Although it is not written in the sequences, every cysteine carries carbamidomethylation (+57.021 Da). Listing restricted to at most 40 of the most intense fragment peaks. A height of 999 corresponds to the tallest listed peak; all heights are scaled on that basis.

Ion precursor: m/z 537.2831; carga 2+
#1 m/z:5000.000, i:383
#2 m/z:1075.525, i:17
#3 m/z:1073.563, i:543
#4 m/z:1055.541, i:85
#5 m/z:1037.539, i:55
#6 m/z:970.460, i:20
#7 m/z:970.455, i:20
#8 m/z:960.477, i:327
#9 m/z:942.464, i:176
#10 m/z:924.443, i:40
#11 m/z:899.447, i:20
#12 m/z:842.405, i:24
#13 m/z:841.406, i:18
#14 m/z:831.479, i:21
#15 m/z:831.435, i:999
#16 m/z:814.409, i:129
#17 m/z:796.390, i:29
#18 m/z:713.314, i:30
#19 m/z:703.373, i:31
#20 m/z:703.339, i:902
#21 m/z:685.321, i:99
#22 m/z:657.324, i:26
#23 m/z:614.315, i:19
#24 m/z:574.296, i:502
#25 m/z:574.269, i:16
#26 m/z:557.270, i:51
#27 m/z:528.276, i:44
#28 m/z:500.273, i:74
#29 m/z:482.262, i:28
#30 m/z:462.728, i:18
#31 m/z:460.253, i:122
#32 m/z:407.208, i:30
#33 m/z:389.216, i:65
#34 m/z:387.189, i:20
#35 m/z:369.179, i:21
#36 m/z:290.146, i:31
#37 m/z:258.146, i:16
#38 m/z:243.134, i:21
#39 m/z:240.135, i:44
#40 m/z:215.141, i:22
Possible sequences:
1) LEKENAVDR, almost certain, 99%
PTMs: none
Monoisotopic mass: 1072.5513 Da
Precursor mass error: +0.3 ppm
Share of listed intensity explained: 81%
Cleavages seen: 8 of 8
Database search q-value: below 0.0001
Order not shown by the fragments: none
Peak annotations: 831.435: y7+, 703.339: y6+, 1073.563: p+, 574.296: y5+, 960.477: y8+, 942.464: y8-H2O+, 814.409: y7-NH3+, 460.253: y4+, 500.273: b4+, 389.216: y3+, 557.270: y5-NH3+, 528.276: p-H2O++, 240.135: int. EK-H2O, 290.146: y2+, 482.262: b4-H2O+, 215.141: a2+, 243.134: b2+, 369.179: int. EKE-H2O, 387.189: int. EKE, 899.447: b8+, 614.315: b5+, 258.146: int. EK

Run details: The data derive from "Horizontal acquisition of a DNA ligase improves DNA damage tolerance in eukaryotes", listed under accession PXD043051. The sample material stems from Adineta vaga. Cleavage enzyme: trypsin. MS/MS acquired on timsTOF Pro.